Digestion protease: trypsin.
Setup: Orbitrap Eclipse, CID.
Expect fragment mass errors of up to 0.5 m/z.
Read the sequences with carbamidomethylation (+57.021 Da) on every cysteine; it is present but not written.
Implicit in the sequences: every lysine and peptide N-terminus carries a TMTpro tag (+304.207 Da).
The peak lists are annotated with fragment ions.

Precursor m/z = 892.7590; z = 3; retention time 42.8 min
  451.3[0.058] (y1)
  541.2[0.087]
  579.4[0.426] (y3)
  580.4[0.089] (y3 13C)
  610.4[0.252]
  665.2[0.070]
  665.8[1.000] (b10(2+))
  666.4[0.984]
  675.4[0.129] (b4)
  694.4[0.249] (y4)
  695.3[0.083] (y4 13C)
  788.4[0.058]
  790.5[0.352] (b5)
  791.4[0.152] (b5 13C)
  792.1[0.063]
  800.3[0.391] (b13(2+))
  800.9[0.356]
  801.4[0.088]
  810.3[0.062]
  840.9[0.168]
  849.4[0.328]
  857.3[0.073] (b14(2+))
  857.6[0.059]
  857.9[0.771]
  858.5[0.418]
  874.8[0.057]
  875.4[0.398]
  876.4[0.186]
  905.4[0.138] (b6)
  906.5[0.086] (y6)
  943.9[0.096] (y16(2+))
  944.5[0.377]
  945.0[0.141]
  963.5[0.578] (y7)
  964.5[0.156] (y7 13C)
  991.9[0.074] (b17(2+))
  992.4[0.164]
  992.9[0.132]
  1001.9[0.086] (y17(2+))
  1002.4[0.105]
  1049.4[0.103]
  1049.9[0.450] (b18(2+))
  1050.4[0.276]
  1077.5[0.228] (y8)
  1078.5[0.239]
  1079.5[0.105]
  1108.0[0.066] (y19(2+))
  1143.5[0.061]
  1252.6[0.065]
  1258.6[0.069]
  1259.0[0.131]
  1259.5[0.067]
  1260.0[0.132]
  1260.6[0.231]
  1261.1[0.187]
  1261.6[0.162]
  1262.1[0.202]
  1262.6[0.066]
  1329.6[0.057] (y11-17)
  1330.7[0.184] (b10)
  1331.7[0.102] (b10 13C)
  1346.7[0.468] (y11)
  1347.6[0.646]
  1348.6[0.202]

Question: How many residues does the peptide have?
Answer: It contains 21 residues.

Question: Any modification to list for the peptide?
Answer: None to report.

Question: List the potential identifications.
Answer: SAPDDDRPGDGPDNGPDDGAK, 0.99

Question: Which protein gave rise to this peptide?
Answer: Zn-dependent protease with chaperone function (KY5_2704, A0A291Q7X8), residues 350 to 370.

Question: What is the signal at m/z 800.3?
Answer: m/z 800.3 is identified as b13(2+), representing the first 13 residues (SAPDDDRPGDGPD), charge 2+.